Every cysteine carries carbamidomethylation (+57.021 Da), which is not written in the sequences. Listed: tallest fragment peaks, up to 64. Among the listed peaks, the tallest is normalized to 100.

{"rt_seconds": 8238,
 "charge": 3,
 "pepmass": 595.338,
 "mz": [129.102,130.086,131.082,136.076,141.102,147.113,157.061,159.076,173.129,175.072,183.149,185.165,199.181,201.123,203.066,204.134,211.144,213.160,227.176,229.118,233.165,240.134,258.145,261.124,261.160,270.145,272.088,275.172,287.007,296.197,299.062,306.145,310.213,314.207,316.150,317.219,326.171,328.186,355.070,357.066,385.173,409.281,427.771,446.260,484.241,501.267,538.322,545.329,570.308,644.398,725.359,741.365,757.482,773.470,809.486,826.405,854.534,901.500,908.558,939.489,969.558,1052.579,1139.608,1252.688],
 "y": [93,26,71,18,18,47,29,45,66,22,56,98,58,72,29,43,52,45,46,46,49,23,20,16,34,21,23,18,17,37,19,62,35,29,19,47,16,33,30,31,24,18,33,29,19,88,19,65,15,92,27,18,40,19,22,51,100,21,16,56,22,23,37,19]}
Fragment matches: y1-H2O 129.102; y1-NH3 130.086; a2 131.082; y1 147.113; b2 159.076; y2-NH3 258.145; y2 275.172; int LLS-H2O 296.197; b3 306.145; int LLS 314.207; y4-NH3 484.241; y4 501.267; y10²⁺ 570.308; y6 725.359; y7 826.405; y8 939.489; y9 1052.579; y10 1139.608; y11 1252.688
Proposed peptide: SAFLLLSLLTSHPEQK (99%)
PTMs: none
Formula: C82H134N20O24
Calculated mass: 1782.9880 Da
Share of listed intensity explained: 32%
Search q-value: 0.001
From protein: Hsp70-binding protein 1 (hspbp1, A0A8P4GGS0)
Position in protein: 224-239
Stretches of unproven order: S1-A2, S11-H12, P13-E14
Likely co-fragmented peptide: VIDSSLSLDPLVVELGK (3+, m/z 595.34): y2 204.134; b2 213.160; y3 317.219; b3 328.186; y4 446.260; y5 545.329; y6 644.398; y7 757.482; y8 854.534; y9 969.558

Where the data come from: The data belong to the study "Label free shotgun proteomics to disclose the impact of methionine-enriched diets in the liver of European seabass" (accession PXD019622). The sample was sourced from Dicentrarchus labrax. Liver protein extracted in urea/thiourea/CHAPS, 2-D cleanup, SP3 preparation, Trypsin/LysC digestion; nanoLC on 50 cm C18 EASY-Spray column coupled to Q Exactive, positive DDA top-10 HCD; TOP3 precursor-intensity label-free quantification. Experimental condition: material: liver; time: 85 days of feeding. Digestion was done with trypsin. Acquired on Q Exactive.